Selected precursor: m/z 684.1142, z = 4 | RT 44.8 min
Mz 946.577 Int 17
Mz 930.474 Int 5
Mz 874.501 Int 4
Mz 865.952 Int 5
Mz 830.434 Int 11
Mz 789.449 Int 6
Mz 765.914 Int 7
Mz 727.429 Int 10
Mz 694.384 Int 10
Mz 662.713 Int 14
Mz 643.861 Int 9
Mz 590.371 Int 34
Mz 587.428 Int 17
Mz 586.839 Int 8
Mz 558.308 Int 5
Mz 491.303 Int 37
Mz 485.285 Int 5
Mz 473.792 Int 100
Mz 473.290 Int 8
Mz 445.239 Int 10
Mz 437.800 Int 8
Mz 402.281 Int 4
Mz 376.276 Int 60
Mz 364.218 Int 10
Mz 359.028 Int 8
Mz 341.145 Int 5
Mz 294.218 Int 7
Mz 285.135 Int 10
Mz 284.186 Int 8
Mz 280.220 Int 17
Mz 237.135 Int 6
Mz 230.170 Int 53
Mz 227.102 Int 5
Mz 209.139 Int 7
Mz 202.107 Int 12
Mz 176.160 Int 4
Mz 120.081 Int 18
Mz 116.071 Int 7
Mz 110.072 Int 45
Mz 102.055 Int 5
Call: [+229.1629]-K[+229.1629]PFDPENTE[+14.0157]EAEFHVDK[+229.1629], probability 0.80; alternatively [+229.1629]-K[+229.1629]PFDPENTEE[+14.0157]AEFHVDK[+229.1629], probability 0.10
Same sequence; the site is what is uncertain.
Protein match: Alpha-1-antitrypsin 1-2 (Serpina1b, P22599)
Location: 214-230
Organism: Mus musculus
Measured neutral mass: 2732.428 Da
Ion assignments (first sequence): 473.79: b4++, 376.28: y1, 230.17: cleaved tag, 110.07: imm(H), 491.30: y2, 590.37: y3, 120.08: imm(F), 587.43: b1, 946.58: b4, 830.43: b10++, 727.43: y4, 364.22: y4++, 285.14: FH internal, 694.38: b8++, 643.86: b7++, 586.84: b6++, 473.29: y2-H2O, 294.22: b1++, 209.14: HV-CO internal, 765.91: b9++, 237.14: HV internal, 341.15: PEN internal, 227.10: PE internal, 102.06: imm(E), 930.47: b12++, 865.95: b11++, 874.50: y5

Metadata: This one is from Mus musculus. The sample was digested using trypsin. The measurements used Q Exactive as the mass spectrometer and HCD for fragmentation.